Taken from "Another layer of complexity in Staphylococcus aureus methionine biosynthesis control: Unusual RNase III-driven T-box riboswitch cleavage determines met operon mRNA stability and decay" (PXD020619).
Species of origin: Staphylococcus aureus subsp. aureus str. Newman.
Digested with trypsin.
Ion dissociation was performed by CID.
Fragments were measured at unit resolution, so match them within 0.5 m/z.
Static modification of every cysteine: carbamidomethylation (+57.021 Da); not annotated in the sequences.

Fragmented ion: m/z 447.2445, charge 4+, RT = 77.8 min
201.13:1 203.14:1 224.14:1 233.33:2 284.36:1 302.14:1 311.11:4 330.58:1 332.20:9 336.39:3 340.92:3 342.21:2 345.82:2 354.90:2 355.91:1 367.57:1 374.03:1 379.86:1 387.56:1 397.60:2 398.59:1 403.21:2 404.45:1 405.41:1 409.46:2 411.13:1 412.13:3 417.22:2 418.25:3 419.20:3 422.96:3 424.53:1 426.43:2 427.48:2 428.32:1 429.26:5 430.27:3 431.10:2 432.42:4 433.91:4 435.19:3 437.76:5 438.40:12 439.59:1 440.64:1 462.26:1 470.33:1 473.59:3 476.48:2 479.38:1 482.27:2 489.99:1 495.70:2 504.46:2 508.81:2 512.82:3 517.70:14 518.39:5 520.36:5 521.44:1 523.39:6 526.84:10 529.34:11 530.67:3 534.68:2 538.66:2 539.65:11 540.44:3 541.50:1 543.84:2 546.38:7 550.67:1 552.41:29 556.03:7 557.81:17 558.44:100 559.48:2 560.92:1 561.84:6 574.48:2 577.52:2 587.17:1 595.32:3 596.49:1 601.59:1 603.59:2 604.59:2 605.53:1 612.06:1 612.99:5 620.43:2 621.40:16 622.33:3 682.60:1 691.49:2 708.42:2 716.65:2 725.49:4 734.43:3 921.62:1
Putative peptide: ISK(+8.01)EELDQTLTDLHK(+8.01)
Certainty: 0.99
PTMs: a heavy SILAC label on K3 and a heavy SILAC label on K15
Molecular formula: C64[13C]12H128N16[15N]4O28
Calculated mass: 1784.9491 Da
Error: -0.1 ppm
Matched intensity: 52%
Cleavages seen: 9 of 14
Source protein: 5-methyltetrahydropteroyltriglutamate--homocysteine methyltransferase (metE, A6QE38)
Residues: 32-46
Species: Staphylococcus aureus
Observed mass: 1784.949 Da
Order not shown by the fragments: D7-Q8, D12-K15
Annotation: 520.36 -> y4; 621.40 -> y5; 734.43 -> y6; 418.25 -> y7++; 539.65 -> y9++; 725.49 -> y12++; 529.34 -> y13+++; 558.44 -> y14+++; 595.32 -> b5; 526.84 -> b9++; 552.41 -> y14-H2O+++; 517.70 -> b9-H2O++; 438.40 -> a4; 521.44 -> y4 isotope; 596.49 -> b5 isotope; 622.33 -> y5 isotope